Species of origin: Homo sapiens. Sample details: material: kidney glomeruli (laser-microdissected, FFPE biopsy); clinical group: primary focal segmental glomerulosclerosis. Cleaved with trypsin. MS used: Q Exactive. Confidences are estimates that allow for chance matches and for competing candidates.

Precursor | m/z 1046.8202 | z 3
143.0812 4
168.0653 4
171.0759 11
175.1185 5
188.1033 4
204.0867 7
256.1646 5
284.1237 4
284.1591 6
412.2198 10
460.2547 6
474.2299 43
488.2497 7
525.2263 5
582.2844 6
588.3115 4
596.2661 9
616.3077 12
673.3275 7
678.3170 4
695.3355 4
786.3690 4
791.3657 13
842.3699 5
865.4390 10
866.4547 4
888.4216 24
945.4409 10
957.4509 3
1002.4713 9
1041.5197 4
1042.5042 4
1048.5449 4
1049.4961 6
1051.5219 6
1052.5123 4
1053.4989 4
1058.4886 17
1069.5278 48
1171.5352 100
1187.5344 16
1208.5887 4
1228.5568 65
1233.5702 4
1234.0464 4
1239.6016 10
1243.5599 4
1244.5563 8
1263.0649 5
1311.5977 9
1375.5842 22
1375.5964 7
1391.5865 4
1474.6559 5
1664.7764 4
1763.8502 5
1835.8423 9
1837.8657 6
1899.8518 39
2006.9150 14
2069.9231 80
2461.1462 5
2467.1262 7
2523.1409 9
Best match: AANPYVTPNNRYGYQNGASYTWQFEAR (probable, 90%)
Mods: none | Chemical formula: C141H196N40O43 | Precursor mass error: +0.2 ppm | Matched intensity: 10% | Bond coverage: 8 of 26 | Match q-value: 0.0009 | Species: Homo sapiens
Ions assigned: 143.0812 is b2, 175.1185 is y1, 188.1033 is y3^2+, 588.3115 is a6, 616.3077 is b6, 791.3657 is b14^2+, 1042.5042 is b10, 1187.5344 is y9, 1311.5977 is y22^2+, 2523.1409 is y21